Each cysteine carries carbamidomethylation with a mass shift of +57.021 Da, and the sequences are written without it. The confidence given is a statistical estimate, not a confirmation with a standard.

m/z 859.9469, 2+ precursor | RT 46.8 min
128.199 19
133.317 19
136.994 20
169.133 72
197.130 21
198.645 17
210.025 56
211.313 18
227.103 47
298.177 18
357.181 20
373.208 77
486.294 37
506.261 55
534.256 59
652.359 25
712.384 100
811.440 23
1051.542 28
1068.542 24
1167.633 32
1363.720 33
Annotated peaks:
373.208 → y3 +PEK
486.294 → y4 +L
712.384 → y6 +PE
811.440 → y7 +V
1068.542 → y9 +QE
1167.633 → y10 +V
1363.720 → y12 +PV
227.103 → b2 +EP
1051.542 → y9-NH3
534.256 → b5-H2O
169.133 → int. PV-CO
197.130 → int. PV
Match: EPEPVVQEVPELPEK
Match confidence: near certain
Alternative assignments: none found
PTMs: none; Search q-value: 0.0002

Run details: Digestion protease: trypsin. The instrument was Q Exactive, and the fragmentation method was HCD.